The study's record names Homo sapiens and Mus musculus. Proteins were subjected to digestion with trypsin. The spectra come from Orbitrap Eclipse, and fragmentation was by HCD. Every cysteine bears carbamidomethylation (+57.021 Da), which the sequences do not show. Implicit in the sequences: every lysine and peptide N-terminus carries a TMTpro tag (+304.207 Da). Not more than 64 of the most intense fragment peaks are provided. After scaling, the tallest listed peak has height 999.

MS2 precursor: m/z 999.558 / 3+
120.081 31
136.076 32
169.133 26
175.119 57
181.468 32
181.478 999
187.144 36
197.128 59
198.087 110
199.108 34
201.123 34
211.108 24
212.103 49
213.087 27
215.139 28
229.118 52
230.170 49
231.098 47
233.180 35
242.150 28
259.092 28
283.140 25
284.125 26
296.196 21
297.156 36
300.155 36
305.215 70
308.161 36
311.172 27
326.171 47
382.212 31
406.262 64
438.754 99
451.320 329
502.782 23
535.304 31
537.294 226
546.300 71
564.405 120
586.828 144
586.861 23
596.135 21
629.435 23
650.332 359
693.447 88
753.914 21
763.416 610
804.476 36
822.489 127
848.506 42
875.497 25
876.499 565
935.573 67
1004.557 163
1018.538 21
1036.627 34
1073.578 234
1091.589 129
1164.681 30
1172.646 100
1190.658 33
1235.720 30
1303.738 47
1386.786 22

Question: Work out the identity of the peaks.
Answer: 451.32 (y1) | 564.41 (y2) | 693.45 (y3) | 822.49 (y4) | 935.57 (y5) | 1036.63 (y6) | 1164.68 (y7) | 1235.72 (y8) | 406.26 (b1) | 535.30 (b2) | 650.33 (b3) | 763.42 (b4) | 876.50 (b5) | 1004.56 (b6) | 1091.59 (b7) | 1190.66 (b8) | 1303.74 (b9) | 804.48 (y4-H2O) | 1073.58 (b7-H2O) | 1172.65 (b8-H2O) | 1386.79 (b10-H2O) | 848.51 (a5) | 187.14 (int(LT-CO)) | 197.13 (int(LT-H2O)) | 201.12 (int(DL-CO)) | 213.09 (int(TE-H2O)) | 215.14 (int(LT)) | 229.12 (int(DL)) | 231.10 (int(TE)) | 242.15 (int(IQ)) | 259.09 (int(EE)) | 300.16 (int(VEA)) | 305.22 (cleaved tag)

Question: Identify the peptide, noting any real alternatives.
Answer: TEDLIQSVLTEVEAQTIEELK (99%)

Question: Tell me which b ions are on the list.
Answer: b1, b2, b3, b4, b5, b6, b7, b8 and b9.